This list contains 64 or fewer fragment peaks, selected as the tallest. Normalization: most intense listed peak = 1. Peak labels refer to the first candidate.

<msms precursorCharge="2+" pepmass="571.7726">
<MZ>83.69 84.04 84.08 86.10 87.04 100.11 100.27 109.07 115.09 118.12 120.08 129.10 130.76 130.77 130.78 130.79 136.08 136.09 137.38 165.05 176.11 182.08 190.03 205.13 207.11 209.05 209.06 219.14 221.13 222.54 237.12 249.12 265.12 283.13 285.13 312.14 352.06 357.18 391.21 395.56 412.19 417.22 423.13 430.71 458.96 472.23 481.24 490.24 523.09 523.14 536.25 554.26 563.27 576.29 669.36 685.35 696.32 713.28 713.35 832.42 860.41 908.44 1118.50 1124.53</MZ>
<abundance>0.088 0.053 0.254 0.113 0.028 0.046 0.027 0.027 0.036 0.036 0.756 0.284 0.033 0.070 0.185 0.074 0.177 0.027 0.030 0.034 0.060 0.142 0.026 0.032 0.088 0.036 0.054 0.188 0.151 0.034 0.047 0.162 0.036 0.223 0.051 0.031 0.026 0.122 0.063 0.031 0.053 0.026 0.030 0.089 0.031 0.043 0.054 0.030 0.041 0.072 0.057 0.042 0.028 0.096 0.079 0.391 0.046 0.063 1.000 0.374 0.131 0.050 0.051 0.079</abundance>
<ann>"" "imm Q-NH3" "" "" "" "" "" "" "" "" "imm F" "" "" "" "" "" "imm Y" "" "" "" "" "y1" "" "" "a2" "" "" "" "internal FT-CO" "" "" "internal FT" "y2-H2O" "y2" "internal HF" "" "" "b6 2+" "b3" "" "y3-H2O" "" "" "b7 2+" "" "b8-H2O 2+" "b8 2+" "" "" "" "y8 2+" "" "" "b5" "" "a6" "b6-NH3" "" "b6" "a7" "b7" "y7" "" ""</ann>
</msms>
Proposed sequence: AYRQGHFTY
Estimated confidence: very strong
Modifications: none; Formula: C53H71N15O14; Error: +0.1 ppm; Share of listed intensity explained: 64%; Bond coverage: 7 of 8; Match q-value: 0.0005; Protein: Structural maintenance of chromosomes protein 6 (SMC6, Q96SB8); Position in protein: 494-502; Organism: Homo sapiens; Measured neutral mass: 1141.531 Da

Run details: Sample source (organism): Homo sapiens. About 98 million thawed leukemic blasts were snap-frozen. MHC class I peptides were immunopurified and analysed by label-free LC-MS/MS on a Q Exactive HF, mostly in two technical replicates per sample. Conditions of this sample: material: leukemic blasts; clinical group: acute myeloid leukemia; extract: MHC class I peptides. Digestion: none; peptides measured without protease treatment. Instrument = Q Exactive HF.